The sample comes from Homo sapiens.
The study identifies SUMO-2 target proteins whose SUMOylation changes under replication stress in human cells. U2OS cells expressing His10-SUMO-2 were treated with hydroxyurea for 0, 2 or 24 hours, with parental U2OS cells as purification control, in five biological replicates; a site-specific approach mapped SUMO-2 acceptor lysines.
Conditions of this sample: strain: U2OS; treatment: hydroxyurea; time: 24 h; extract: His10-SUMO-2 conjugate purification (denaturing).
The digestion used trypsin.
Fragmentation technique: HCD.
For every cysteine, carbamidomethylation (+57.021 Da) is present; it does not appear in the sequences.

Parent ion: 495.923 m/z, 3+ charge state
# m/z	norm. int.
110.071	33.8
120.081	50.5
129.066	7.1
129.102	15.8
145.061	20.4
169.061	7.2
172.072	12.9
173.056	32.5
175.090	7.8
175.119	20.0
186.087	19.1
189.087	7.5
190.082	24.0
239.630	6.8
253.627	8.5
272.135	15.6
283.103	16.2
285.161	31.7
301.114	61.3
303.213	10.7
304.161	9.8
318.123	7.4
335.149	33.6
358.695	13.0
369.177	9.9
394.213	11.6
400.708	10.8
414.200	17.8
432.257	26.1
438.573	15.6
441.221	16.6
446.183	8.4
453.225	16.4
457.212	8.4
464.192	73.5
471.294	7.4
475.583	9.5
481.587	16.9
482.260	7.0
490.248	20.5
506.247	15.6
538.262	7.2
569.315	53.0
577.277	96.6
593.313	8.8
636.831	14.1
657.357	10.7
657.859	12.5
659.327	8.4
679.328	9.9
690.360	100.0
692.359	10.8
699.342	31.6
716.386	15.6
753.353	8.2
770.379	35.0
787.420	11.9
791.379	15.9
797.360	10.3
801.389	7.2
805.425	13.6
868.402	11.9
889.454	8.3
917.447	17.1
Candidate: [+43.0058]-EQRLEAFHERK (very strong)
Molecular formula: C63H100N22O20
Intensity explained: 45%
Taxon: Homo sapiens
Marked peaks: 301.114 [b2], 569.315 [y4], 120.081 [imm F], 770.379 [b6], 110.071 [imm H], 173.056 [b1], 285.161 [y4^2+], 699.342 [b5], 432.257 [y3], 490.248 [parent-17^3+], 145.061 [a1], 917.447 [b7], 283.103 [b2-18], 129.102 [y1-18], 438.573 [y10^3+], 716.386 [y5], 358.695 [y5^2+], 657.859 [y10^2+ iso1], 787.420 [y6], 394.213 [y6^2+], 657.357 [y10^2+], 303.213 [y2], 457.212 [b3], 889.454 [a7], 753.353 [b6-17]